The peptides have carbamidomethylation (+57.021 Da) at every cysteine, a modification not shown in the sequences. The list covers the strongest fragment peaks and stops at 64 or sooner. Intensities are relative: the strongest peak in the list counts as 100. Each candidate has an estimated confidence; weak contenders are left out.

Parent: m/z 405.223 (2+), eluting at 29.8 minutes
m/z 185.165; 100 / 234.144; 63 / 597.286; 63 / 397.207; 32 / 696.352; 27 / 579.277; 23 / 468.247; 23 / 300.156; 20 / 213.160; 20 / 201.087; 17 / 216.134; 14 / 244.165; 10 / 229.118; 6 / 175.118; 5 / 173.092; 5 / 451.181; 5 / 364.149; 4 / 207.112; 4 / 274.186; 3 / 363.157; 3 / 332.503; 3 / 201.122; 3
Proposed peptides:
  LVEAYSK (0.99)
Mods: none
Formula: C37H60N8O12
Share of listed intensity explained: 94%
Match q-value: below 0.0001
From protein: Aconitate hydratase A (acnA, Q9I3F5)
Position in protein: 339-345
Identified fragments:
185.17  a(2)
234.14  y(2)
597.29  y(5)
397.21  y(3)
696.35  y(6)
579.28  y(5)-H2O
468.25  y(4)
300.16  int. VEA
213.16  b(2)
201.09  int. EA
216.13  y(2)-H2O
229.12  int. VE
173.09  int. EA-CO
451.18  int. EAYS
364.15  int. EAY
201.12  int. VE-CO

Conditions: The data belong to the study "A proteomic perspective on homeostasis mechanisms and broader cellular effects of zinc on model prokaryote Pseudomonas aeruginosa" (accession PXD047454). Sample from Pseudomonas aeruginosa PAO1. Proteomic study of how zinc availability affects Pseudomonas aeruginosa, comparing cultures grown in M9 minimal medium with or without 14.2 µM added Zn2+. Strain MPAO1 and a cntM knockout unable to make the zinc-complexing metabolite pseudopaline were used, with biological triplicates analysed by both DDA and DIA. Experimental condition: material: cells; medium: M9 minimal medium; time: 16 h (mid-log phase). Enzyme: trypsin. Run on Q Exactive.